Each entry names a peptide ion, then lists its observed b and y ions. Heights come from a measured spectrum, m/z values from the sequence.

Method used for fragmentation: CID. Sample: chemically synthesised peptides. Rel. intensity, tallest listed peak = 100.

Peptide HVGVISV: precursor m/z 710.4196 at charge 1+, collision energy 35
237.135[20] b2|294.156[6] b3|318.202[3] y3|393.224[49] b4|474.292[3] y5|506.309[100] b5|573.361[6] y6|593.341[30] b6

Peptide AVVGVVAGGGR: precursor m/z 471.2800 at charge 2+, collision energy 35
171.113[14] b2|175.119[4] y1|232.140[5] y2|270.181[15] b3|289.162[19] y3|327.203[14] b4|346.183[100] y4|386.227[70] y9^2|
417.220[54] y5|426.271[72] b5|435.761[2] y10^2|516.289[88] y6|525.340[42] b6|596.377[80] b7|615.357[12] y7|653.398[19] b8|
672.379[48] y8|710.420[4] b9|767.441[3] b10|771.447[37] y9

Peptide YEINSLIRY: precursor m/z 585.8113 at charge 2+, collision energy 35
182.081[3] y1|293.113[78] b2|338.182[44] y2|383.216[1] y6^2|406.197[15] b3|439.758[7] y7^2|451.266[30] y3|495.274[52] b8^2|
504.280[1] y8^2|520.240[10] b4|564.350[19] y4|607.272[5] b5|651.382[30] y5|720.356[11] b6|765.425[62] y6|833.440[12] b7|
878.509[100] y7|989.541[12] b8|1007.552[5] y8

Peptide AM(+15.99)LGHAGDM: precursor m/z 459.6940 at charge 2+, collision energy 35
150.058[12] y1|219.080[40] b2|265.085[9] y2|294.116[2] y6^2|299.144[1] b6^2|322.107[4] y3|332.164[14] b3|350.658[4] y7^2|
385.169[36] b8^2|389.185[2] b4|393.144[12] y4|424.175[47] y8^2|526.244[12] b5|530.203[5] y5|587.224[49] y6|597.281[7] b6|
654.303[9] b7|700.308[100] y7|769.330[32] b8|847.344[2] y8

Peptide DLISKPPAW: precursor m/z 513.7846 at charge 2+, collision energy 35
205.097[3] y1|229.118[36] b2|342.202[31] b3|343.187[6] y6^2|399.729[23] y7^2|429.234[8] b4|470.240[12] y4|557.329[5] b5|
598.335[11] y5|685.367[100] y6|798.451[51] y7|822.472[6] b8

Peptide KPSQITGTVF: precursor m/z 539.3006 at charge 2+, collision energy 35
166.086[24] y1|226.155[4] b2|265.155[19] y2|313.187[3] b3|407.227[5] b8^2|423.224[5] y4|441.246[8] b4|456.761[50] b9^2|
524.271[15] y5|554.330[21] b5|637.356[6] y6|655.377[13] b6|712.399[4] b7|813.446[43] b8|852.446[2] y8|912.515[100] b9

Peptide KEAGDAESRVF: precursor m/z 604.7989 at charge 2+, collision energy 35
258.145[7] b2|265.155[2] y2|329.182[8] b3|354.687[5] y6^2|386.203[3] b4|394.675[2] b8^2|412.201[2] y7^2|421.256[7] y3|
440.712[2] y8^2|472.725[41] b9^2|476.230[3] y9^2|501.230[39] b5|508.288[86] y4|522.259[41] b10^2|540.751[12] y10^2|572.267[11] b6|
637.330[18] y5|701.310[25] b7|708.367[76] y6|788.342[3] b8|823.394[12] y7|880.416[36] y8|944.443[1] b9|951.453[100] y9|
1043.512[2] b10|1080.496[69] y10

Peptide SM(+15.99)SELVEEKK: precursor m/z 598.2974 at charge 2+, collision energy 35
235.075[15] b2|275.208[25] y2|322.107[4] b3|373.226[2] y6^2|404.250[21] y3|451.149[7] b4|481.264[10] y8^2|525.245[9] b9^2|
533.293[37] y4|554.781[10] y9^2|564.233[8] b5|632.361[31] y5|663.302[9] b6|745.445[36] y6|792.344[12] b7|874.488[17] y7|
921.387[36] b8|961.520[100] y8|1049.482[7] b9

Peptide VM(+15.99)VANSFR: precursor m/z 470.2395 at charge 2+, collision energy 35
175.119[1] y1|247.111[37] b2|322.187[3] y2|346.180[17] b3|347.188[2] y6^2|409.219[6] y3|417.217[6] b4|420.705[19] y7^2|
523.262[15] y4|531.260[2] b5|594.299[41] y5|693.368[100] y6|840.403[3] y7

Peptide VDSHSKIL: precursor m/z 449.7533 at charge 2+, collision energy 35
132.102[4] y1|215.103[8] b2|245.186[13] y2|263.616[2] b5^2|299.190[4] y5^2|302.135[3] b3|327.664[4] b6^2|342.706[100] y6^2|
373.281[4] y3|384.206[72] b7^2|400.219[22] y7^2|439.194[7] b4|460.313[9] y4|526.226[4] b5|597.372[6] y5|654.321[24] b6|
684.404[13] y6|767.405[23] b7|799.431[4] y7